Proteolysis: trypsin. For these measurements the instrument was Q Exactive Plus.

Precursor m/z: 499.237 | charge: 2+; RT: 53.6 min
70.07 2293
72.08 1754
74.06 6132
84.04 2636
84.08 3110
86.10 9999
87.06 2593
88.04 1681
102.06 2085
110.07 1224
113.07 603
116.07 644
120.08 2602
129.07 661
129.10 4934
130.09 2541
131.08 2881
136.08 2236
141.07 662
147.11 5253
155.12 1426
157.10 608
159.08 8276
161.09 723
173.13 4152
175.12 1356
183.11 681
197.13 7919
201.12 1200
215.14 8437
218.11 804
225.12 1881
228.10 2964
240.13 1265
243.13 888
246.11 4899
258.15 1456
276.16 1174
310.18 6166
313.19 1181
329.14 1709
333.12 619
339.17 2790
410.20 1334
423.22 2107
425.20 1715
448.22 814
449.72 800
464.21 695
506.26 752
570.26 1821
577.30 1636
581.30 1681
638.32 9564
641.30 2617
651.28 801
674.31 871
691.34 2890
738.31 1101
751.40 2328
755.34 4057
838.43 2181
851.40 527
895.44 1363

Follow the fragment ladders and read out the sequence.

The 2+ precursor at m/z 499.237 corresponds to a neutral mass of 996.459 Da.

The y series is read from the C-terminus and starts from water plus a proton (19.018):
y1 147.11: +128.09 = K
y2 276.16: +129.05 = E
y3 423.22: +147.06 = F
y4 570.26: +147.04 = M(+15.99)
y5 641.30: +71.04 = A
y6 755.34: +114.04 = N
Remaining mass between the last y ion and MH+: 242.13 = tentatively E + L/I, or K + N, order unknown

Result: [242.13]NAM[Oxidation]FEK, incomplete where a mass is shown.

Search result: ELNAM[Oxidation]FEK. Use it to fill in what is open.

EL accounts for the 242.13 gap (calc. 242.127).
Peptide mass: 996.459 Da (calculated).

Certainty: confident, 99%
Assigned peaks: 147.11 (y1), 276.16 (y2), 423.22 (y3), 570.26 (y4), 641.30 (y5), 755.34 (y6), 243.13 (b2), 129.10 (y1-H2O), 130.09 (y1-NH3), 258.15 (y2-H2O), 506.26 (y4-CH4SO), 577.30 (y5-CH4SO), 691.34 (y6-CH4SO), 738.31 (y6-NH3), 851.40 (y7-NH3), 225.12 (b2-H2O), 339.17 (b3-H2O), 410.20 (b4-H2O), 102.06 (a1), 215.14 (a2), 333.12 (internal-NAM[Oxidation]), 84.04 (imm E-H2O), 84.08 (imm K-NH3), 86.10 (imm L/I), 87.06 (imm N), 120.08 (imm F)
Looks chimeric with: TGSLGGVDYK, 2+, precursor 498.75. Ions: 159.08 (b2), 246.11 (b3), 310.18 (y2), 425.20 (y3), 581.30 (y5), 638.32 (y6), 751.40 (y7), 838.43 (y8)